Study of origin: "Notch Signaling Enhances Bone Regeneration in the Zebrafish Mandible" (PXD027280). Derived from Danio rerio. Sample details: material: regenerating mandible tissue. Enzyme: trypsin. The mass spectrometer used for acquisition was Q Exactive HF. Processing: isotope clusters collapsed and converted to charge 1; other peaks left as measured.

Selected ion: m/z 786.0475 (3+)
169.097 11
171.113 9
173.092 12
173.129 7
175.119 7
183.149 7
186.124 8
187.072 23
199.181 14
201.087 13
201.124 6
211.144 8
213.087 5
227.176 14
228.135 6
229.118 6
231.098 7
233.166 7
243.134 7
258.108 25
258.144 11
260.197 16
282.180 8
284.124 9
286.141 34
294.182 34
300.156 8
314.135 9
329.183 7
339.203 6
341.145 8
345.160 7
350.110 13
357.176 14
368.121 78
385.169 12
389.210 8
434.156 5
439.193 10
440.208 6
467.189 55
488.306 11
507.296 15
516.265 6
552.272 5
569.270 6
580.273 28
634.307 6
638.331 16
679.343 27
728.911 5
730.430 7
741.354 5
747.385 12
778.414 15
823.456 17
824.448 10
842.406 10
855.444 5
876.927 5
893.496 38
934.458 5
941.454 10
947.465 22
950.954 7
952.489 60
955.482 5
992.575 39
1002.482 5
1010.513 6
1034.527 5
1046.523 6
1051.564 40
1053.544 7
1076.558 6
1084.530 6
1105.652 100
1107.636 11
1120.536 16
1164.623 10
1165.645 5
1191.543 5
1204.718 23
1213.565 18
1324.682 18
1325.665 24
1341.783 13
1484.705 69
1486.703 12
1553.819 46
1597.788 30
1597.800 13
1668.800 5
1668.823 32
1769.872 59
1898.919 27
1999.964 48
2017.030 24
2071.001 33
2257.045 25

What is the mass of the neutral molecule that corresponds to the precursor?
The value is 2355.121 Da, the product of (m/z − 1.00728) and 3.

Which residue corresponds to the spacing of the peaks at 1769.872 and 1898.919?
Observed difference: 129.047. Matching residue: glutamate (E). Residue mass: 129.043.

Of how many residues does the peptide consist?
Number of residues: 20.

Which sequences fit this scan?
#1 VGEATETALC[+57.0215]C[+57.0215]LVEK[+57.0215]MNVFK, 90%

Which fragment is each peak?
258.108 (int. GEA), 258.144 (a3), 286.141 (b3), 294.182 (y2), 329.183 (a4), 345.160 (int. ALC[+57.0215]), 357.176 (b4), 440.208 (b5-H2O), 507.296 (y4), 638.331 (y5), 823.456 (y6), 876.927 (y14-NH3++), 941.454 (y15-NH3++), 952.489 (y7), 1034.527 (y8-NH3), 1051.564 (y8), 1120.536 (y19-NH3++), 1324.682 (y10), 1484.705 (y11), 1597.788 (y12), 1668.823 (y13), 1769.872 (y14), 1898.919 (y15), 1999.964 (y16), 2071.001 (y17), 2257.045 (y19)

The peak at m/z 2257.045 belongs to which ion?
What appears at m/z 2257.045 is y19, namely the last 19 residues (GEATETALCCLVEKMNVFK), charge 1+.

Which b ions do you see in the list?
b3 and b4.

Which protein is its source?
Calcium-transporting ATPase (atp2a1l, A0A2R8RK22), residues 437 to 456.